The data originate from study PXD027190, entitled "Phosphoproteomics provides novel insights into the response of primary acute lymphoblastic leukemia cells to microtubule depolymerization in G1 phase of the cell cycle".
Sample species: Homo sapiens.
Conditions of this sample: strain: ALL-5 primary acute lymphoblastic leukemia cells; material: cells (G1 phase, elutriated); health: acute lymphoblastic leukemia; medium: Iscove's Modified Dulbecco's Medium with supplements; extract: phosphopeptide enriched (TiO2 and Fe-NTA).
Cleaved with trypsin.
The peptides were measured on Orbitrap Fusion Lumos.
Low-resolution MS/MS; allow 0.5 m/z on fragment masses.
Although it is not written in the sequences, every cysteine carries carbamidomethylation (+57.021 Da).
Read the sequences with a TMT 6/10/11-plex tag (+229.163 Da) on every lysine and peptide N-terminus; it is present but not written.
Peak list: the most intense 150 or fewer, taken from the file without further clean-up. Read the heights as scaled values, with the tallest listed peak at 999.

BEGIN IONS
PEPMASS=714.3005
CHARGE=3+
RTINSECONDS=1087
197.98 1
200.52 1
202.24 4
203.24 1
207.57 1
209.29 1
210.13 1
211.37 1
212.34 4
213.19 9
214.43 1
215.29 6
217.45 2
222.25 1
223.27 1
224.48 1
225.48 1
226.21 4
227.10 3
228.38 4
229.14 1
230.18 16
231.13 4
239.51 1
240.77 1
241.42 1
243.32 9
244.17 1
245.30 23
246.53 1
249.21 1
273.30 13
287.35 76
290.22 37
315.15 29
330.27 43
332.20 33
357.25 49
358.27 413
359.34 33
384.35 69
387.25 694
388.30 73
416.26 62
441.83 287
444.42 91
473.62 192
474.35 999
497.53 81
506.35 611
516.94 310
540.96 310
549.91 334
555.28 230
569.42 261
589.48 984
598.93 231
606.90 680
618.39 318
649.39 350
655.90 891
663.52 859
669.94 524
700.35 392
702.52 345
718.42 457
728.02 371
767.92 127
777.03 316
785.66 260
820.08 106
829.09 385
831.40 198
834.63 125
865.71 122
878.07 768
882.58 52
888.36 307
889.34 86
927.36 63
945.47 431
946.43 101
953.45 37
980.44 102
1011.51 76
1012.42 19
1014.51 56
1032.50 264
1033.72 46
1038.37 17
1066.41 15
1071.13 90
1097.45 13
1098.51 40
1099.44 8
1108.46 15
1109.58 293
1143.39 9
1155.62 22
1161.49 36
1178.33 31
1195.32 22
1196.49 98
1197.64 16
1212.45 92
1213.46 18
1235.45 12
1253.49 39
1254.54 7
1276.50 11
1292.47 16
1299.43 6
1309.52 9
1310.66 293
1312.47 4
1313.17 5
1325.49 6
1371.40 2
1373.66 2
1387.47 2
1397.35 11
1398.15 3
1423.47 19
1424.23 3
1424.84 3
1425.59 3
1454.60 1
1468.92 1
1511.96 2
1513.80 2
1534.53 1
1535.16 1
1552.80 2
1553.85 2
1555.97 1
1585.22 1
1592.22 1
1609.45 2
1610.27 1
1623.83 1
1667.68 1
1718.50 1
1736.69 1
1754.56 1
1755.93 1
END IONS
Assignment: GAPS(+79.97)QDDESGGIEDSPDR
Probability correct: 99%
Chemical formula: C79[13C]4H131N23[15N]O40P
Monoisotopic mass: 2139.8797 Da
Error: +0.0 ppm
Intensity explained: 77%
Bond coverage: 13 of 17
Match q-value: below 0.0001
Protein: Band 4.1-like protein 1 (EPB41L1, Q9H4G0)
Position in protein: 664-681
Protein's organism: Homo sapiens
Measured neutral mass: 2139.880 Da
Fragment annotation:
y2: 290.22
y3: 387.25
y4: 474.35
y5: 589.48
y6: 718.42
y7: 831.40
y7^2+: 416.26
y8: 888.36
y9: 945.47
y9^2+: 473.62
y10: 1032.50
y10^2+: 516.94
y11: 1161.49
b1: 287.35
b2: 358.27
b6: 865.71
b7: 980.44
b8: 1109.58
b8^2+: 555.28
b9: 1196.49
b9^2+: 598.93
b10: 1253.49
b11: 1310.66
b11^2+: 655.90
b13^2+: 777.03
b14^2+: 834.63
b15^2+: 878.07
y10-18: 1014.51
b6-98^2+: 384.35
b7-98: 882.58
b7-98^2+: 441.83
b8-98: 1011.51
b9-98: 1098.51
b9-98^2+: 549.91
b10-98: 1155.62
b10-18^2+: 618.39
b11-98^2+: 606.90
b12-98^2+: 663.52
b13-98^2+: 728.02
b13-18^2+: 767.92
b14-98^2+: 785.66
b15-98^2+: 829.09
a2: 330.27
b2 M+1: 359.34
y3 M+1: 388.30
y8 M+1: 889.34
y9 M+1: 946.43
b8-98 M+1: 1012.42
b9-98 M+1: 1099.44
b9 M+1: 1197.64
b10 M+1: 1254.54